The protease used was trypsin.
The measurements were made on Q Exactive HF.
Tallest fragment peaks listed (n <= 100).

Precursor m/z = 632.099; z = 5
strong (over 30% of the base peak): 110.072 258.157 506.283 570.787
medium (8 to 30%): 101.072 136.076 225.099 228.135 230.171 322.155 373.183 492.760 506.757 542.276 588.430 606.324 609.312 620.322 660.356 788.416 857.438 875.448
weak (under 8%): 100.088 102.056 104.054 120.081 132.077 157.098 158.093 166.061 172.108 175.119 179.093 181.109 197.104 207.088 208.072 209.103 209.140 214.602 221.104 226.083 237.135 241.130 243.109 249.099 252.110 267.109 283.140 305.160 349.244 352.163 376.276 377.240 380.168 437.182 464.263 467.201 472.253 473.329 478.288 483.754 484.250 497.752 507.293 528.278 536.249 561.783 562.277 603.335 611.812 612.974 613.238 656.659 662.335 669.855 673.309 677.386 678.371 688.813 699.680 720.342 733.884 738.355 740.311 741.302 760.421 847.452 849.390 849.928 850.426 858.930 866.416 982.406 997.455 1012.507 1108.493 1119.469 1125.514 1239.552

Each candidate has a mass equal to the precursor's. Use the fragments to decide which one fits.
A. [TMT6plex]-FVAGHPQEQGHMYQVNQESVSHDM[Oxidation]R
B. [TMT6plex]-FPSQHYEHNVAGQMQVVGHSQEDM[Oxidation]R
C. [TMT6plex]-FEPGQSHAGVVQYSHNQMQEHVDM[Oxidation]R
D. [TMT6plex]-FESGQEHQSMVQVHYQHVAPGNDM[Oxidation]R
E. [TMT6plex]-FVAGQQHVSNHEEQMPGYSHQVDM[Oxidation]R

Answer C: [TMT6plex]-FEPGQSHAGVVQYSHNQMQEHVDM[Oxidation]R.

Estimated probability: 0.99
Interpreted peaks:
- 110.07: Imm-H
- 258.16: y2-CH4SO
- 506.28: b2
- 570.79: b9 2+
- 620.32: b10 2+
- 875.45: b6
- 136.08: Imm-Y
- 788.42: b5
- 230.17: intact tag
- 322.16: y2
- 101.07: Imm-Q
- 609.31: y5-CH4SO
- 542.28: b8 2+
- 506.76: b7 2+
- 660.36: b4
- 373.18: y3-CH4SO
- 225.10: SH internal
- 228.14: VQ internal
- 857.44: b6-H2O
- 669.86: b11 2+
- 377.24: b1
- 472.25: y4-CH4SO
- 197.10: SH-CO internal
- 175.12: y1
- 733.88: b12 2+
- 738.36: y6-CH4SO
- 997.46: y8-CH4SO
- 760.42: a5
- 478.29: a2
- 866.42: y7-CH4SO
- 497.75: b7-H2O 2+
- 1239.55: y10-CH4SO
- 243.11: NQ internal
- 847.45: a6
- 252.11: HN internal
- 102.06: Imm-E
- 209.10: HA internal
- 207.09: SH-H2O internal
- 120.08: Imm-F
- 562.28: b9-NH3 2+
- 536.25: y4
- 349.24: a1
- 561.78: b9-H2O 2+
- 209.14: HV-CO internal
- 283.14: PGQ internal
- 158.09: y1-NH3
- 104.05: Imm-M
- 673.31: y5
- 437.18: y3
- 1125.51: y9-CH4SO
- 181.11: HA-CO internal
- 467.20: SHNQ internal
- 850.43: b14-NH3 2+
- 352.16: HVD internal
- 237.14: HV internal
- 1012.51: b7
- 249.10: EH-H2O internal
- 611.81: b10-NH3 2+
- 603.34: b3
- 849.93: b14-H2O 2+
- 656.66: b16 3+
- 267.11: EH internal
- 157.10: GV internal
- 380.17: HNQ internal
- 858.93: b14 2+